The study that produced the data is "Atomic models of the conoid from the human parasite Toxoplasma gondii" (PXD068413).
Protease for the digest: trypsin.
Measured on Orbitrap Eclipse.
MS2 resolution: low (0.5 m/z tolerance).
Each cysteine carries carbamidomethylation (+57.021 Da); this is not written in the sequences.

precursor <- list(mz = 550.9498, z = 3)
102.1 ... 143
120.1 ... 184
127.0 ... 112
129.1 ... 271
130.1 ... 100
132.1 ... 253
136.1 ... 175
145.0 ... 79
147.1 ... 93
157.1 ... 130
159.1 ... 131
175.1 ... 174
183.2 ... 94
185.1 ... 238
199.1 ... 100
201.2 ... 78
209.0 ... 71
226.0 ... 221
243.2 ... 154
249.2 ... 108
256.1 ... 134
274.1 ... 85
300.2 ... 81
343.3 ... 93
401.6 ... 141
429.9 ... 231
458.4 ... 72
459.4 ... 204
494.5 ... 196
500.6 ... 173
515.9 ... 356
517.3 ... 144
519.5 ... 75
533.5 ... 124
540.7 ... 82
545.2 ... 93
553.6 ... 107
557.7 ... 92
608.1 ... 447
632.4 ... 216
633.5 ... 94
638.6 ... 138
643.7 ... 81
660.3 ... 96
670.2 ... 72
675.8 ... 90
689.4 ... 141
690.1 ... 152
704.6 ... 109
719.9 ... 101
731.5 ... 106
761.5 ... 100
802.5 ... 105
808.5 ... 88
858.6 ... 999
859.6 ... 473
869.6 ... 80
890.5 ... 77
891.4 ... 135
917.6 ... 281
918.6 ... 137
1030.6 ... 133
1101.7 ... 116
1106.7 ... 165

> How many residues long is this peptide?
It has 15 residues.

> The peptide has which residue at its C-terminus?
Arginine, i.e. R.

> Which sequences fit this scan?
GSEYLALDAVDKVDR
Confidence: 99%

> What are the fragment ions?
175.1 -> y1+, 517.3 -> y4+, 632.4 -> y5+, 731.5 -> y6+, 802.5 -> y7+, 917.6 -> y8+, 459.4 -> y8++, 1030.6 -> y9+, 515.9 -> y9++, 1101.7 -> y10+, 608.1 -> y11++, 689.4 -> y12++, 145.0 -> b2+, 274.1 -> b3+, 157.1 -> y1-H2O+, 127.0 -> b2-H2O+, 256.1 -> b3-H2O+, 545.2 -> prec-H2O+++, 136.1 -> Imm-Y, 633.5 -> y5+ isotope, 918.6 -> y8+ isotope

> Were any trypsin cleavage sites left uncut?
The missed-cleavage count is 1, with no cut after K12.

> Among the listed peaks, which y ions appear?
y1, y4, y5, y6, y7, y8, y9, y10, y11 and y12.

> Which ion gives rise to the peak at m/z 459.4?
The m/z 459.4 peak is y8++, meaning the last 8 residues (DAVDKVDR), charge 2+.